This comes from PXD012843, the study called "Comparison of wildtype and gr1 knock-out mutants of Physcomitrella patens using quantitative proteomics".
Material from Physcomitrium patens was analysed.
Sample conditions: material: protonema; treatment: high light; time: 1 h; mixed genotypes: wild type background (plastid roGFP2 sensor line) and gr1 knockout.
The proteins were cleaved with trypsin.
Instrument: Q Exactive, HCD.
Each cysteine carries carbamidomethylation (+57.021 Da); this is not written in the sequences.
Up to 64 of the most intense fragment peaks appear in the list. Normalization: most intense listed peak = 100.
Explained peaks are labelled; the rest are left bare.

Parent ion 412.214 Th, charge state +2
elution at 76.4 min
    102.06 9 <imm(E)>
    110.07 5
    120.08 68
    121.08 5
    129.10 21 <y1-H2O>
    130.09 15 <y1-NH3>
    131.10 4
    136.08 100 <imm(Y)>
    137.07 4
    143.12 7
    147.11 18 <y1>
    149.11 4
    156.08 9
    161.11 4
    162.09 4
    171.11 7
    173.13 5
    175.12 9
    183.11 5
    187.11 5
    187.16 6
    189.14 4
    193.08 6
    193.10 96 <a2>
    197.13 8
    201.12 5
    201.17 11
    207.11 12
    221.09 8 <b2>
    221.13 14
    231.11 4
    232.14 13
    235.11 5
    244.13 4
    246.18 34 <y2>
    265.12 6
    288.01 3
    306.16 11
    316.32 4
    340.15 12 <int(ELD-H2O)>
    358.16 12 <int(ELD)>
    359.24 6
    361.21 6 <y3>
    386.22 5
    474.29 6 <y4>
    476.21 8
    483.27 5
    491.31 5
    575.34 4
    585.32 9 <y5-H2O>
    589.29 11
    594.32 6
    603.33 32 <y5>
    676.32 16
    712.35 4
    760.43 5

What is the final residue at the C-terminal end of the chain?
Lysine, K.

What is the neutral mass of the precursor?
It is 822.413 Da, since (m/z − 1.00728) × 2 gives that value.

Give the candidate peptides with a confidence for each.
GYELDVK
Est. probability: 99%

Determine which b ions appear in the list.
b2.